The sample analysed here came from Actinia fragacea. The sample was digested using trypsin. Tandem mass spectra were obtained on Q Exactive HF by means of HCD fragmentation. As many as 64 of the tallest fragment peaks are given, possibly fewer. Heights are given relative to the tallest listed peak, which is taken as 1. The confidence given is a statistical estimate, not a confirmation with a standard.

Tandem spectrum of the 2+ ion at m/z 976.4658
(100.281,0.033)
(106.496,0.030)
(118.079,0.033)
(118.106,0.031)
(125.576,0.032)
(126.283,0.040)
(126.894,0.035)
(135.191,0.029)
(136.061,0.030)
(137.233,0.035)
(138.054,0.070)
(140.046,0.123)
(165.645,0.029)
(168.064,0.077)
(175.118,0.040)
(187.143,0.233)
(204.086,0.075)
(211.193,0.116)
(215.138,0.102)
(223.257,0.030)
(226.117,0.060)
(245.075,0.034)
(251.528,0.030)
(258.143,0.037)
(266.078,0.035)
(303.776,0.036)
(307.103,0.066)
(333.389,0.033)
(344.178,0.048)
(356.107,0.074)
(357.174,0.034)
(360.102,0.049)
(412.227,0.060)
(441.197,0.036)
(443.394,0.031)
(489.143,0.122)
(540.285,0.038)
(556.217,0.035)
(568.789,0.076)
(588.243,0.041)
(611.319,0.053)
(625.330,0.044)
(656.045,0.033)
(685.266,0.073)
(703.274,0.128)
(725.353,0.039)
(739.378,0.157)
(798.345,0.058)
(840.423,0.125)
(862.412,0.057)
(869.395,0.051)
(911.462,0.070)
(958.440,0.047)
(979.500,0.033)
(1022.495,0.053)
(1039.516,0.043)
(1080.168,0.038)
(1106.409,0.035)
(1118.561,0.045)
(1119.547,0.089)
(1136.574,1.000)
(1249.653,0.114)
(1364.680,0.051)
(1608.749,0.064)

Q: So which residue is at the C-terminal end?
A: The residue is lysine (K).

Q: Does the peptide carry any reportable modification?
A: No modifications to list.

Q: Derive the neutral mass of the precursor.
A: 1950.917 Da, i.e. (m/z − 1.00728) × 2.

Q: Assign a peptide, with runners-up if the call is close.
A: TIEDEDLPQATGAAQHQK, 0.99

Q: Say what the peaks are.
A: 412.227 -> y3 +HQK; 540.285 -> y4 +Q; 611.319 -> y5 +A; 739.378 -> y7 +GA; 840.423 -> y8 +T; 911.462 -> y9 +A; 1039.516 -> y10 +Q; 1136.574 -> y11 +P; 568.789 -> y11++; 1249.653 -> y12 +L; 625.330 -> y12++; 1364.680 -> y13 +D; 1608.749 -> y15 +DE; 869.395 -> y16++ +E; 215.138 -> b2 +TI; 344.178 -> b3 +E; 588.243 -> b5 +DE; 703.274 -> b6 +D; 258.143 -> y2-NH3; 1022.495 -> y10-NH3; 1118.561 -> y11-H2O; 1119.547 -> y11-NH3; 441.197 -> b4-H2O; 685.266 -> b6-H2O; 798.345 -> b7-H2O; 187.143 -> a2; 226.117 -> int. PQ; 245.075 -> int. ED; 360.102 -> int. DED; 489.143 -> int. EDED

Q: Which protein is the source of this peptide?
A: Uncharacterized protein LOC116287130 isoform X1 (LOC116287130, A0A6P8HAV6, Actinia tenebrosa), residues 559 to 576.

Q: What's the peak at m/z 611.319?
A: m/z 611.319 is due to y5, that is, the last 5 residues (AQHQK), charge 1+.

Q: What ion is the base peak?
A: m/z: 1136.574 | Ion: y11 | Description: the last 11 residues (PQATGAAQHQK), charge 1+